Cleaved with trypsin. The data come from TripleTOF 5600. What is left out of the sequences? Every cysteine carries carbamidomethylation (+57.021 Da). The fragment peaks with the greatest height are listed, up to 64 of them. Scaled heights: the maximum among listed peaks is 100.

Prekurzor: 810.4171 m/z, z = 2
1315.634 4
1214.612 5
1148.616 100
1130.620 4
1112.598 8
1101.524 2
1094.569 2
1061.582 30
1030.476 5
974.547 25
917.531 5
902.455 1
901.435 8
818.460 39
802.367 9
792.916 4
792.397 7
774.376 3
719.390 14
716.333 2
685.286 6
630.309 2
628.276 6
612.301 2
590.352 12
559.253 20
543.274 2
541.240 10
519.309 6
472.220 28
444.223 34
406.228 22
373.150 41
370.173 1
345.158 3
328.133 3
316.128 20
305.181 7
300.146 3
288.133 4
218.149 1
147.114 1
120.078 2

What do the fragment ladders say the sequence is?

Given a precursor m/z of 810.4171 and a charge of 2+, the neutral mass equals 1618.820 Da.

y ladder as read from the C-terminus, with water plus a proton (19.018) as the base:
y1 147.114: +128.096 = K
y2 218.149: +71.035 = A
y3 305.181: +87.032 = S
y4 406.228: +101.047 = T
y5 519.309: +113.081 = L/I
y6 590.352: +71.043 = A
y7 719.390: +129.038 = E
y8 818.460: +99.070 = V
y9 917.531: +99.071 = V
y10 974.547: +57.016 = G
y11 1061.582: +87.035 = S
y12 1148.616: +87.034 = S
MH+ - last y ion: 471.21 = an open gap

Start at 1.007 (a proton) and follow the b series from the N-terminus:
b 316.128: +315.121 = a gap, perhaps E + W
b 373.150: +57.022 = G
b 472.220: +99.070 = V
b 559.253: +87.033 = S
b 802.367: +243.114 = a gap, perhaps D + K, or G + W, or R + S
b 901.435: +99.068 = V
b 1030.476: +129.041 = E
b 1101.524: +71.048 = A
b 1214.612: +113.088 = L/I

So far the sequence reads [gap 315.121]GVSSGVVEALTSAK, with masses in place of the unread parts. Each L may be isoleucine.

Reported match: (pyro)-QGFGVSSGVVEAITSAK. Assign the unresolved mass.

315.121: (pyro)-QGF, 315.122 by calculation
The whole peptide comes to 1618.820 Da, against 1618.820 measured.

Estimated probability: 0.99
Peak annotations:
120.078,immonium F
147.114,y_1
218.149,y_2
288.133,a_3
305.181,y_3
316.128,b_3
345.158,a_4
373.150,b_4
406.228,y_4
444.223,a_5
472.220,b_5
519.309,y_5
541.240,b_6-H2O
559.253,b_6
590.352,y_6
628.276,b_7-H2O
685.286,b_8-H2O
719.390,y_7
774.376,a_9
802.367,b_9
818.460,y_8
901.435,b_10
917.531,y_9
974.547,y_10
1030.476,b_11
1061.582,y_11
1101.524,b_12
1130.620,y_12-H2O
1148.616,y_12
1214.612,b_13
1315.634,b_14